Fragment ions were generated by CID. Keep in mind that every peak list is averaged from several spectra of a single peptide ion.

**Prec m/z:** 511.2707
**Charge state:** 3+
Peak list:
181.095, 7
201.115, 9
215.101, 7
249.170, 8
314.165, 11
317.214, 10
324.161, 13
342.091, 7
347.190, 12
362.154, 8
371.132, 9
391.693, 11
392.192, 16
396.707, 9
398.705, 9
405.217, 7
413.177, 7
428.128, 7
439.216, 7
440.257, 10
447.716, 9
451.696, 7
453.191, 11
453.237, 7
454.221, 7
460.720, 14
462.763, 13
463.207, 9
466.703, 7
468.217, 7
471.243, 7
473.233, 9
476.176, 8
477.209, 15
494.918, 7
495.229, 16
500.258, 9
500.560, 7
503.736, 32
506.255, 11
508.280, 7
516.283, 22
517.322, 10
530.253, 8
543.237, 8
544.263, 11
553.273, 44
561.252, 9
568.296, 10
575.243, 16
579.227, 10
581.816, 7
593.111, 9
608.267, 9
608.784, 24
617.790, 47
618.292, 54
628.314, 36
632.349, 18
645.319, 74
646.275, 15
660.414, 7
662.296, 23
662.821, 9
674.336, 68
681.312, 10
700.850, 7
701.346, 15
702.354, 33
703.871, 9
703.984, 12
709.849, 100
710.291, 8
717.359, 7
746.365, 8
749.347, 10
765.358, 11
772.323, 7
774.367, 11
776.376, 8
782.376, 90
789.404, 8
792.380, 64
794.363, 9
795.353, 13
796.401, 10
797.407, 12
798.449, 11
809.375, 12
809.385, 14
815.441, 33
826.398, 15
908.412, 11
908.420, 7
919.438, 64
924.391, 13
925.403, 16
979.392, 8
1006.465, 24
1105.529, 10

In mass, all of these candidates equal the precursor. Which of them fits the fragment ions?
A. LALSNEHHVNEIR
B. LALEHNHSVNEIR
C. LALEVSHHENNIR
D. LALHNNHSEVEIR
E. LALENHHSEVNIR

LALEVSHHENNIR, listed as C. Matched ions (b and y): 4 for A, 6 for B, 12 for C, 3 for D and 6 for E.

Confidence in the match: 99%
Interpreted peaks:
m/z 314.165: y5-H2O^2+
m/z 324.161: int VSH
m/z 362.154: int SHH
m/z 391.693: y6^2+
m/z 495.229: y8-NH3^2+
m/z 503.736: y8^2+
m/z 516.283: y4
m/z 544.263: y9-H2O^2+
m/z 553.273: y9^2+
m/z 608.784: y10-H2O^2+
m/z 617.790: y10^2+
m/z 618.292: y10^2+ 13C
m/z 645.319: y5
m/z 674.336: y11^2+
m/z 700.850: y12-H2O^2+
m/z 701.346: y12-NH3^2+
m/z 709.849: y12^2+
m/z 765.358: y6-NH3
m/z 782.376: y6
m/z 919.438: y7
m/z 1006.465: y8
m/z 1105.529: y9